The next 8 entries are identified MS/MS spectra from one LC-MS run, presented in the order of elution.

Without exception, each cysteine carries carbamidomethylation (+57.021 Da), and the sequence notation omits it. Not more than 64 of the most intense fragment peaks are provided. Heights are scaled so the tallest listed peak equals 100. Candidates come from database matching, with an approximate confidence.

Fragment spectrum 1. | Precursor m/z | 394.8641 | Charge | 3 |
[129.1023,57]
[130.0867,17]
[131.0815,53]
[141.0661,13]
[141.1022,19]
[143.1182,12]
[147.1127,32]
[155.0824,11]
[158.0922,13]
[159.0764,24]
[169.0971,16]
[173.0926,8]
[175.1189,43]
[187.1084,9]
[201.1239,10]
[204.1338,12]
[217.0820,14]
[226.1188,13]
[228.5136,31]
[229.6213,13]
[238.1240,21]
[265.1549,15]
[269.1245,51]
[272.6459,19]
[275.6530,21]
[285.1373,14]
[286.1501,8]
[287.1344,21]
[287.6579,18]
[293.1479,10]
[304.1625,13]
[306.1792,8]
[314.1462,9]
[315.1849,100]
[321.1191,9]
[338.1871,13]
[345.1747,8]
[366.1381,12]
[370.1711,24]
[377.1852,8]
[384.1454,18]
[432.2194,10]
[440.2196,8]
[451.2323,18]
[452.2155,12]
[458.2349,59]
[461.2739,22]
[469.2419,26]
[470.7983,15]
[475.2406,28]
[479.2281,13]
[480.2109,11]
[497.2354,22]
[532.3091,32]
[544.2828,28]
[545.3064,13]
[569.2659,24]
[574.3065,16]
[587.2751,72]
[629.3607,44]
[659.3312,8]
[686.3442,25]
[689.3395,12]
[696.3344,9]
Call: QPSPSPSPTER (confidence 90%)
Annotation: y1 = 175.12, a5 = 469.24, y6 = 686.34, b5 = 497.24, y2-NH3 = 287.13, y9^2 = 479.23, b2 = 226.12, y1-NH3 = 158.09, y2 = 304.16, b5-NH3 = 480.21, y2-H2O = 286.15

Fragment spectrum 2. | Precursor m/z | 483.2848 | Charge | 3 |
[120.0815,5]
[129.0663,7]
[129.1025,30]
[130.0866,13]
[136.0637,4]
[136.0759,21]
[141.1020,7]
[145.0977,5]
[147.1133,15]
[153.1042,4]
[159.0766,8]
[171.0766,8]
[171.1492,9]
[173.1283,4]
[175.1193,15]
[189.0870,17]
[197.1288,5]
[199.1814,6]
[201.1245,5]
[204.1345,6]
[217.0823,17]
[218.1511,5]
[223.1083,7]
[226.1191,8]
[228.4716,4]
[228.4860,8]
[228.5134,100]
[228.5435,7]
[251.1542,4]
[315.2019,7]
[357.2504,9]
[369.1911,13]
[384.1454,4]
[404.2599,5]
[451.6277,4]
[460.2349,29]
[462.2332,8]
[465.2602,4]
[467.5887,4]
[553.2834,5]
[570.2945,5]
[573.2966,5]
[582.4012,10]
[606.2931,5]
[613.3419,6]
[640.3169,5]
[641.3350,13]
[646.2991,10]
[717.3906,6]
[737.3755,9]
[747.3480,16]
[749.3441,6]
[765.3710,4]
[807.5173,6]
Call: RAPASSAPQPKPLK (confidence 90%)
Annotation: y1-H2O = 129.10, y1 = 147.11, b7 = 641.34, y1-NH3 = 130.09, y5 = 582.40, y3 = 357.25, a7 = 613.34, y7 = 807.52, b6-NH3 = 553.28, b6 = 570.29, y7^2 = 404.26, b5-H2O = 465.26

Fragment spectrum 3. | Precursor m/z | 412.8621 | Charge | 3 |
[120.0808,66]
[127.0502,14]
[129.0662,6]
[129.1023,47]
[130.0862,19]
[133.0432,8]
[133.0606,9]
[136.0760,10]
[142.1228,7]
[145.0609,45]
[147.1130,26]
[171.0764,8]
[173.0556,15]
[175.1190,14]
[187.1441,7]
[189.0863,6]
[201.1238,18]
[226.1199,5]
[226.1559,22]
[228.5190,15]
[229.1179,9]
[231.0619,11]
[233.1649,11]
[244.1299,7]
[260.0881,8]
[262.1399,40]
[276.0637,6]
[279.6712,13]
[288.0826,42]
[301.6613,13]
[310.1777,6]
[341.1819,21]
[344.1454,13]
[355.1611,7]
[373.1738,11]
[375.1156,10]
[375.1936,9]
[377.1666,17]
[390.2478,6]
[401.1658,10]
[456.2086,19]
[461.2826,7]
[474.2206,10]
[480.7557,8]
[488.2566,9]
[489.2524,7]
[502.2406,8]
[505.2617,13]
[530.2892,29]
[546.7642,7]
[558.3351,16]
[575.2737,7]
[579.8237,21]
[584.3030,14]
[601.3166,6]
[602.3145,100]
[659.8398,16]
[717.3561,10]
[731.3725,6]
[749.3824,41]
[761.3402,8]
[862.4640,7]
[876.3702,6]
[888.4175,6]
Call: SGDDLFPKDDK (confidence 99%)
Annotation: y5 = 602.31, F immonium = 120.08, y1-H2O = 129.10, b2 = 145.06, internal-GDD = 288.08, y6 = 749.38, y2 = 262.14, y1 = 147.11, internal-PK = 226.16, internal-PKD = 341.18, internal-PKDD = 456.21, y1-NH3 = 130.09, internal-DL-CO = 201.12, y3 = 377.17, internal-GD = 173.06, y5-H2O = 584.30, b2-H2O = 127.05, y5^2 = 301.66, y4 = 505.26, internal-DDL = 344.15, internal-DD = 231.06, b4 = 375.12, internal-GDDL = 401.17, internal-DL = 229.12, y6^2 = 375.19, b3 = 260.09, y2-H2O = 244.13, y8^2 = 489.25, y7 = 862.46, y10^2 = 575.27, y9^2 = 546.76, y3^2 = 189.09, y6-H2O = 731.37

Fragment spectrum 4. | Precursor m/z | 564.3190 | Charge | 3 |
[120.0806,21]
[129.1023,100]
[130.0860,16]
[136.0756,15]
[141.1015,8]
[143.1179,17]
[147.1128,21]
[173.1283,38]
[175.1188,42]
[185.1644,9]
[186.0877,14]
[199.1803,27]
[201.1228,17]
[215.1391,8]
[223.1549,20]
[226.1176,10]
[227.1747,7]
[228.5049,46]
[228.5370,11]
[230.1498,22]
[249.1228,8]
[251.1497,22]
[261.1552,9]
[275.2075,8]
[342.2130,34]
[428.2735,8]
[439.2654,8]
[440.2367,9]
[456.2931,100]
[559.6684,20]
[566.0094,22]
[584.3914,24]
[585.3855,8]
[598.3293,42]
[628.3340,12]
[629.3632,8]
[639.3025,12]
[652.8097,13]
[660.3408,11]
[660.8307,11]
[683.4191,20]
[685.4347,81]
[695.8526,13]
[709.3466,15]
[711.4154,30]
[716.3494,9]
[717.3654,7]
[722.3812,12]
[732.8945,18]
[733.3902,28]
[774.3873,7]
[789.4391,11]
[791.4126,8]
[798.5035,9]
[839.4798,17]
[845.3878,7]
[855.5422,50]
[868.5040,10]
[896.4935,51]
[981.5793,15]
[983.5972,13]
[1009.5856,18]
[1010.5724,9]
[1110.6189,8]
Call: LLGQFSEKELAAEKK (confidence 90%)
Annotation: y1-H2O = 129.10, y13^2 M+1 = 733.39, a2 = 199.18, F immonium = 120.08, y1 = 147.11, y13^2 = 732.89, y1-NH3 = 130.09, y12-NH3^2 = 695.85, b6-H2O = 628.33, y14^2 = 789.44, y2 = 275.21, b2 = 227.17

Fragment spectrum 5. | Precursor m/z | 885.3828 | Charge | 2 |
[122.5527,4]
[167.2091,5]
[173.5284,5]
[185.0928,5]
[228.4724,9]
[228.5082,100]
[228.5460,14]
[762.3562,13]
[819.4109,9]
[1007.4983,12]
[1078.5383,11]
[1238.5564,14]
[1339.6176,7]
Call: MDPSTCASTGSVQWSR (confidence 90%)
Annotation: y11 = 1238.56, y14^2 = 762.36, y9 = 1007.50, y10 = 1078.54, y7 = 819.41, y12 = 1339.62

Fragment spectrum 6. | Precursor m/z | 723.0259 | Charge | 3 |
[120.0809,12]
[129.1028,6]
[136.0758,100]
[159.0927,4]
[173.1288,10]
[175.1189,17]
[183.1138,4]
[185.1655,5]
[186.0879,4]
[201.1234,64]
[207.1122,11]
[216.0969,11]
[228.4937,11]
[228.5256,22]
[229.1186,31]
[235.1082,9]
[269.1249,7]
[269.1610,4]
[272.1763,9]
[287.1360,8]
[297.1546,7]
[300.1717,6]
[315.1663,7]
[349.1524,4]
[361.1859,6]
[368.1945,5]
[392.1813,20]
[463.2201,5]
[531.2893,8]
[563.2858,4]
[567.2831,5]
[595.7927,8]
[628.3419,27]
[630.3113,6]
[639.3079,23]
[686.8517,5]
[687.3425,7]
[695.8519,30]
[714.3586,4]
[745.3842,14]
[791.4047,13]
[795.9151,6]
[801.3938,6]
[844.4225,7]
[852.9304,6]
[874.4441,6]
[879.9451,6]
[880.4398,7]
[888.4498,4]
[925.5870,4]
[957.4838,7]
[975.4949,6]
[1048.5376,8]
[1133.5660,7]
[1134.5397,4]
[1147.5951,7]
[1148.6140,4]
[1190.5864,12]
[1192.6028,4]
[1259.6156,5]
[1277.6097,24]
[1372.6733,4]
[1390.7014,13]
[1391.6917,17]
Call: ATSAVVITSTSGDSIVSTSMPR (confidence 90%)
Annotation: b14 = 1277.61, y1 = 175.12, b15 = 1390.70, b13 = 1190.59, y2 = 272.18, y21^2 = 1048.54, b14-H2O = 1259.62, b15-H2O = 1372.67

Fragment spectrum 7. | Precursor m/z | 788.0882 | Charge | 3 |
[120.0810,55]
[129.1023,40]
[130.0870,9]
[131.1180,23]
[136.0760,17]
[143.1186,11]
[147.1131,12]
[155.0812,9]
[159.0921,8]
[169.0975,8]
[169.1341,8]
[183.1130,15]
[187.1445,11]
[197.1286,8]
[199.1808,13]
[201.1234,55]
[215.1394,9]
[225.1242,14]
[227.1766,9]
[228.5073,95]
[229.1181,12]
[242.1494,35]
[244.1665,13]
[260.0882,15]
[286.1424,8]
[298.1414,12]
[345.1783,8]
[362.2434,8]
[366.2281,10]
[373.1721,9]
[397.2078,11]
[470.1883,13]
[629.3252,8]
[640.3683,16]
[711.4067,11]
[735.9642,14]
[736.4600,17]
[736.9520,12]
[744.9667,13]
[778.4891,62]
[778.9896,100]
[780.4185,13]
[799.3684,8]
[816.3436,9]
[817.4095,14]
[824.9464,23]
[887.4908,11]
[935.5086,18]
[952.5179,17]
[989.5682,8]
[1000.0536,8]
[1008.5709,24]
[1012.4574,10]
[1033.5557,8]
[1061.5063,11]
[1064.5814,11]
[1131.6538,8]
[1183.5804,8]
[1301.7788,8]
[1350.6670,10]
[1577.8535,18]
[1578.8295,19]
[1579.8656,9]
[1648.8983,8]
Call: EVSDGIIAPGYEEEALTILSKK (confidence 90%)
Annotation: a2 = 201.12, y1-H2O = 129.10, y15^2 = 824.95, y14 = 1577.85, Y immonium = 136.08, b5-H2O = 470.19, y14-H2O^2 = 780.42, b3-H2O = 298.14, b2 = 229.12, y1 = 147.11, y1-NH3 = 130.09, y15 = 1648.90, y10 = 1131.65, y3 = 362.24

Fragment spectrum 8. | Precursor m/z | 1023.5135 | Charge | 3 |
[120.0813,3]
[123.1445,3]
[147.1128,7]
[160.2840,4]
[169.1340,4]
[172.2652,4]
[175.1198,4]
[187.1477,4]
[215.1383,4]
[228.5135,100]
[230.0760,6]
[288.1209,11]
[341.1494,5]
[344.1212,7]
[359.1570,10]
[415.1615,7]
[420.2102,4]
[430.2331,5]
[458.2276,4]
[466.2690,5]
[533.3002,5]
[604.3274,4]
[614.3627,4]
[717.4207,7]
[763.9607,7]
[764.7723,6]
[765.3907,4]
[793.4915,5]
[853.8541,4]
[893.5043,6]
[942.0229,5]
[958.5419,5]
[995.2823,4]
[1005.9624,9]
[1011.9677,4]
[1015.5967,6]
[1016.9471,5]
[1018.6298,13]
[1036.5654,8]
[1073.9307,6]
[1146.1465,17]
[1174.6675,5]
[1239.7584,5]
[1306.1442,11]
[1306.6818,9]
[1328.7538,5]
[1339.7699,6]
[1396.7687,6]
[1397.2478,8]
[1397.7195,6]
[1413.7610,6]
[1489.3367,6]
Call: SEAAVPPWVDTNDEETIQQQILALSADK (confidence 90%)
Annotation: y23^2 = 1306.14, b3 = 288.12, b4 = 359.16, y7 = 717.42, y1 = 147.11, y9 = 958.54, a5 = 430.23, y5 = 533.30, b4-H2O = 341.15, b5 = 458.23, y6 = 604.33, y4 = 420.21

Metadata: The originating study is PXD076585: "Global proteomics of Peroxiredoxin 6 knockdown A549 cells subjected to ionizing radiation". Sample: Homo sapiens. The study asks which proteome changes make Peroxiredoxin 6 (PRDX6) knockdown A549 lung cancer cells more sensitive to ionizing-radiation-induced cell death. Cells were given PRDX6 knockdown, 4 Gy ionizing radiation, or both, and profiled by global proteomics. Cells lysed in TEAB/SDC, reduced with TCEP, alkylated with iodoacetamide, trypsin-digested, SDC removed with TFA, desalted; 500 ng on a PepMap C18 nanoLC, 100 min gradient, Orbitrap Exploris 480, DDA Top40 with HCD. Conditions of this sample: strain: A549; material: cells. For digestion, trypsin was used. Instrument: Orbitrap Exploris 480 (fragmentation by HCD).